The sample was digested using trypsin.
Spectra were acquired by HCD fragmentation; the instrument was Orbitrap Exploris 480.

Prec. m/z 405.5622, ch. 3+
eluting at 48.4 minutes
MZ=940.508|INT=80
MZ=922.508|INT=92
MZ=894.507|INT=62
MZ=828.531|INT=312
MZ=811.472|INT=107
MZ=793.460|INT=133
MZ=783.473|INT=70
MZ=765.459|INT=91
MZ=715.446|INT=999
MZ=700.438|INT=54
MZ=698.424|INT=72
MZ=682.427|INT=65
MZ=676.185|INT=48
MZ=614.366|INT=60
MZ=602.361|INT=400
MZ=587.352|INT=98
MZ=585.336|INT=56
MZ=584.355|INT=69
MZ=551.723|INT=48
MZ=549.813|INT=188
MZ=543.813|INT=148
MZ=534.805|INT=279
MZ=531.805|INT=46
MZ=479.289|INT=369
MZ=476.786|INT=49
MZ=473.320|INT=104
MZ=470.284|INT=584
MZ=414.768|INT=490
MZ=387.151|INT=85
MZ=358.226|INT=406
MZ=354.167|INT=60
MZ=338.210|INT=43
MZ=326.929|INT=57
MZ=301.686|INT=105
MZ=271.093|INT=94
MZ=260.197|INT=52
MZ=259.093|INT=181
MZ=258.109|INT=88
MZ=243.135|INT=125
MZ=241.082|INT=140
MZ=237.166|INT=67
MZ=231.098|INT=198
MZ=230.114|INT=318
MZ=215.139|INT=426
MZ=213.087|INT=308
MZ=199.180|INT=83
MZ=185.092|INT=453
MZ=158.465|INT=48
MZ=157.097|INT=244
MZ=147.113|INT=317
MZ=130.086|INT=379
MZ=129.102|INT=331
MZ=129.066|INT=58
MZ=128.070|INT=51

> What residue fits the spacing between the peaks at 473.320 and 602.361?
Taking the difference yields 129.041, in agreement with glutamate (E), residue mass 129.043.

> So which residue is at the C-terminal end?
Residue: lysine (K).

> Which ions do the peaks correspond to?
ion	m/z
b1	129.066
y1-H2O	129.102
y1-NH3	130.086
y1	147.113
int EI-CO	215.139
a2	230.114
int EE-CO	231.098
y4²⁺	237.166
int EE-H2O	241.082
int EI	243.135
b2	258.109
int EE	259.093
y2	260.197
y5²⁺	301.686
y6²⁺	358.226
b3	387.151
y7²⁺	414.768
y8-H2O²⁺	470.284
y4	473.320
y8²⁺	479.289
y9-H2O²⁺	534.805
y9²⁺	543.813
y5-H2O	584.355
y5-NH3	585.336
y5	602.361
y6-NH3	698.424
y6	715.446
y7	828.531

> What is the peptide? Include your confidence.
[+57.0215]-AEEILERGLK
P(correct): 85%

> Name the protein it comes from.
60S ribosomal protein L11 (LOC113492822, A0A7E5VDC1), residues 94 to 103.

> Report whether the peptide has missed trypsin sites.
Missed cleavages: 1; C-terminal to R7.

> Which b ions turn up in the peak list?
b1, b2 and b3.